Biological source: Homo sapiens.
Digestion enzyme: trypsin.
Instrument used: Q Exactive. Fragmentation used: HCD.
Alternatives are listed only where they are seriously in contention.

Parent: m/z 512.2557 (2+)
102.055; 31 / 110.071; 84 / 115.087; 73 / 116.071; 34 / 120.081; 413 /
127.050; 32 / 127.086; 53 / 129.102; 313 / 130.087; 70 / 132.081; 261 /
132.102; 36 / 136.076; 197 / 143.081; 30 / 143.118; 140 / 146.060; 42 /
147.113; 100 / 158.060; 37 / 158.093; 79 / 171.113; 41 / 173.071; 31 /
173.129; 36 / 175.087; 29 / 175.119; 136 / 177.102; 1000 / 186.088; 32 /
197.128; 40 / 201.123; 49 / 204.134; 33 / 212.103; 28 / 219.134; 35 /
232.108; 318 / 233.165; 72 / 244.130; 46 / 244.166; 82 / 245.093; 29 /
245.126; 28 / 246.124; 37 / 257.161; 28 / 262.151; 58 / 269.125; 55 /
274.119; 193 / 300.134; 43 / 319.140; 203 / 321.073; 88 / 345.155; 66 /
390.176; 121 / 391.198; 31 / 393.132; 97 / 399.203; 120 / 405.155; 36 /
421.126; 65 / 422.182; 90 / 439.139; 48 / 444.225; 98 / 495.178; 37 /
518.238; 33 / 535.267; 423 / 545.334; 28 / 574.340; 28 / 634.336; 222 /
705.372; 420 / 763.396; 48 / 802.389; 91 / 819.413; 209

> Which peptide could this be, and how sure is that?
(+57.02)-FNAVLC(+57.02)SR (confidence 0.90)

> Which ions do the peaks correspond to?
F immonium	120.081
internal AV-28	143.118
y(1)-17	158.093
internal AV	171.113
y(1)	175.119
a(1)	177.102
internal NA	186.088
y(2)-17	245.126
y(2)	262.151
b(2)	319.140
b(3)	390.176
y(3)-17	405.155
y(3)	422.182
internal AVLC(+57.02)	444.225
y(4)-17	518.238
y(4)	535.267
y(5)	634.336
y(6)	705.372
y(7)-17	802.389
y(7)	819.413

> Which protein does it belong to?
Annexin A11 (ANXA11, P50995), residues 379 to 386.

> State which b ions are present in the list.
b2 and b3.